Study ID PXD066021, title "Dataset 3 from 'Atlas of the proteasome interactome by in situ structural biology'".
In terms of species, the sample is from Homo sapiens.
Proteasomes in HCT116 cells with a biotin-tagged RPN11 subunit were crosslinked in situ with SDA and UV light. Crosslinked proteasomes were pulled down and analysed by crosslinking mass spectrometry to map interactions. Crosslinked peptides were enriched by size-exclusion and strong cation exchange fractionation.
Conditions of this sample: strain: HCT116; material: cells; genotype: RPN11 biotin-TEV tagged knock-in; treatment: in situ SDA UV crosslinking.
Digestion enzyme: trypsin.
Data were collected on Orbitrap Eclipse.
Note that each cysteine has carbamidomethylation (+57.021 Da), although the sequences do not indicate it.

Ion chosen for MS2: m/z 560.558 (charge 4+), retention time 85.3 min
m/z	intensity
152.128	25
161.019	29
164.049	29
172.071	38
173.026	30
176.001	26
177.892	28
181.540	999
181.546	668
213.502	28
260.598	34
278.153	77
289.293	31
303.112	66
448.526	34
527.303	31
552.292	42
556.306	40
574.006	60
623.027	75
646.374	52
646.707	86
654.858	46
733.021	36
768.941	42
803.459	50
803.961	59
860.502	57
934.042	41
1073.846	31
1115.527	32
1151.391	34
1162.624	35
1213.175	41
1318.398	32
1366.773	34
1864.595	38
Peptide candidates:
#1 NGMAFLAIIHALRPDLIDMK - 0.90
Chemical formula: C101H167N27O26S2 | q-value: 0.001 | Protein: Nesprin-2 (SYNE2, Q8WXH0) | Residues: 212-231 | Neutral mass: 2238.203 Da
Fragment annotation:
152.128	25	?
161.019	29	?
164.049	29	?
172.071	38	b2
173.026	30	?
176.001	26	?
177.892	28	?
181.540	999	?
181.546	668	?
213.502	28	?
260.598	34	?
278.153	77	y2
289.293	31	?
303.112	66	b3
448.526	34	?
527.303	31	?
552.292	42	?
556.306	40	precursor-17^4
574.006	60	?
623.027	75	?
646.374	52	y17^3
646.707	86	y17^3 isotope
654.858	46	y11^2
733.021	36	?
768.941	42	?
803.459	50	y14^2
803.961	59	y14^2 isotope
860.502	57	?
934.042	41	?
1073.846	31	?
1115.527	32	?
1151.391	34	?
1162.624	35	?
1213.175	41	?
1318.398	32	?
1366.773	34	?
1864.595	38	?